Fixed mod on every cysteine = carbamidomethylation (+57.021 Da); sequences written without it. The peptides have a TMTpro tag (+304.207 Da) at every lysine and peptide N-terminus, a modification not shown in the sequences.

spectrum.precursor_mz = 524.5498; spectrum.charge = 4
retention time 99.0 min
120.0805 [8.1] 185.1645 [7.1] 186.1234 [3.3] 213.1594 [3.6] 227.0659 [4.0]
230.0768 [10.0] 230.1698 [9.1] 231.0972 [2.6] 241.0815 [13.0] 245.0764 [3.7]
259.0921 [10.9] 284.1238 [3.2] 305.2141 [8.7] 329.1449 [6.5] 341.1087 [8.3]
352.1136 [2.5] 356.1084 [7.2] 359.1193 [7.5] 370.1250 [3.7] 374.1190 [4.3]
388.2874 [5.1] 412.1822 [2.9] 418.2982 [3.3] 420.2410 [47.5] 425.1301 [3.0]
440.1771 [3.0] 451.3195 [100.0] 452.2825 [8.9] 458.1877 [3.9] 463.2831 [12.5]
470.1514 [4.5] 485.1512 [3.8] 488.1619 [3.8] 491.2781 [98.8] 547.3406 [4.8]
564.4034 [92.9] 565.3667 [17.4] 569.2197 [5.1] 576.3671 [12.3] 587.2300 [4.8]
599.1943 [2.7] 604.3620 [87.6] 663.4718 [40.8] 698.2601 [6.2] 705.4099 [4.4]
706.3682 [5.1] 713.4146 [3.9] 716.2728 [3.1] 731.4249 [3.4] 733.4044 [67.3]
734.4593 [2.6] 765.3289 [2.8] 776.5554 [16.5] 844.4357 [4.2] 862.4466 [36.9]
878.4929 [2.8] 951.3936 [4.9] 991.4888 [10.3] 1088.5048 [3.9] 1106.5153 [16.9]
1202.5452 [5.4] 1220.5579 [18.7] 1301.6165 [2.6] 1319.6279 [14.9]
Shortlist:
1. DALEEEDNVLVLK (0.99)
PTMs: only the fixed ones
Precursor error: -0.2 ppm
Organism: Mus musculus
Observed mass: 2094.170 Da
Cleavage: one end was not made by the enzyme
Stretches of unproven order: none
Assigned peaks: 451.3195 y1 +K, 564.4034 y2 +L, 663.4718 y3 +V, 776.5554 y4 +L, 420.2410 b1 +D, 491.2781 b2 +A, 604.3620 b3 +L, 733.4044 b4 +E, 862.4466 b5 +E, 991.4888 b6 +E, 1106.5153 b7 +D, 1220.5579 b8 +N, 1319.6279 b9 +V, 844.4357 b5-H2O, 1088.5048 b7-H2O, 1202.5452 b8-H2O, 1301.6165 b9-H2O, 463.2831 a2, 576.3671 a3, 705.4099 a4, 185.1645 int. VL-CO, 213.1594 int. VL, 227.0659 int. ED-H2O, 230.0768 int. DN, 231.0972 int. EE-CO, 241.0815 int. EE-H2O, 245.0764 int. ED, 259.0921 int. EE, 329.1449 int. DNV, 341.1087 int. EDN-H2O, 356.1084 int. EED-H2O, 359.1193 int. EDN, 374.1190 int. EED, 458.1877 int. EDNV, 488.1619 int. EEDN, 305.2141 cleaved tag

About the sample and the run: Organism of origin: Mus musculus. Experimental condition: material: chondrocytes; extract: total protein (unenriched); fraction: 04. The digesting enzyme was trypsin. The instrument was Orbitrap Fusion Lumos.